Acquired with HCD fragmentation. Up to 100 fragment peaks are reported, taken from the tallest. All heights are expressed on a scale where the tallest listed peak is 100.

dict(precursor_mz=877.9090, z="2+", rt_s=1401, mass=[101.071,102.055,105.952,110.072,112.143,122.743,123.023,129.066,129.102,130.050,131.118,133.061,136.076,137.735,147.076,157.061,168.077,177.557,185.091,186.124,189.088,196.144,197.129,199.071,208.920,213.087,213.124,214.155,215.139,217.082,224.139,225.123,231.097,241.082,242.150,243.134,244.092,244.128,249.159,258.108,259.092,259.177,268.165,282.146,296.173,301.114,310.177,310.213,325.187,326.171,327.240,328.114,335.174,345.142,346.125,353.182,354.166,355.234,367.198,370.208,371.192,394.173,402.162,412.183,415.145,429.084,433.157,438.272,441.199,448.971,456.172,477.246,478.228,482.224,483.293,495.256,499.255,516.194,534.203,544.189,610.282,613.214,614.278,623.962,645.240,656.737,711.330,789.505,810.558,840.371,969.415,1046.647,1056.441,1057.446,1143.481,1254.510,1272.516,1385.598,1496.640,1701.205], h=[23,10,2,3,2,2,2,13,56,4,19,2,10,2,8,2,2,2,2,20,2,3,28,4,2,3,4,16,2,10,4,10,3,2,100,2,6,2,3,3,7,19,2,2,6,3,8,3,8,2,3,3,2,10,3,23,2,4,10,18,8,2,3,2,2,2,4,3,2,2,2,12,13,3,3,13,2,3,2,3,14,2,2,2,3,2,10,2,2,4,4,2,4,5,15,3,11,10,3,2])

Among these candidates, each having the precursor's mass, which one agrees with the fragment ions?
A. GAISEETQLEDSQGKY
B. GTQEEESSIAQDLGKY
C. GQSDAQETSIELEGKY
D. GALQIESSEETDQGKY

Option: D; peptide: GALQIESSEETDQGKY.

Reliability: 0.99
What each peak is: b3 242.150 | b4-NH3 353.182 | a2 101.071 | GK internal 186.124 | b4 370.208 | a3 214.155 | y10 1143.481 | y5 610.282 | y4 495.256 | b2 129.066 | y4-NH3 478.228 | y4-H2O 477.246 | y11 1272.516 | y12 1385.598 | y3 367.198 | Y immonium 136.076 | E immonium 102.055 | ES internal 217.082 | IE-H2O internal 225.123 | y6 711.330 | TDQ internal 345.142 | y2 310.177 | QIE internal 371.192 | EE internal 259.092 | DQ internal 244.092 | y9 iso1 1057.446 | ES-H2O internal 199.071 | y7 840.371 | y9 1056.441 | LQI internal 355.234 | y8 969.415 | ESSE internal 433.157 | b3-H2O 224.139 | SEE-H2O internal 328.114 | TDQG internal 402.162 | y13-NH3 1496.640 | SEE internal 346.125 | ET-H2O internal 213.087 | b5 483.293 | y11-H2O 1254.510 | DQG internal 301.114 | ET internal 231.097 | ES-CO internal 189.088 | IE internal 243.134 | EE-H2O internal 241.082 | IE-CO internal 215.139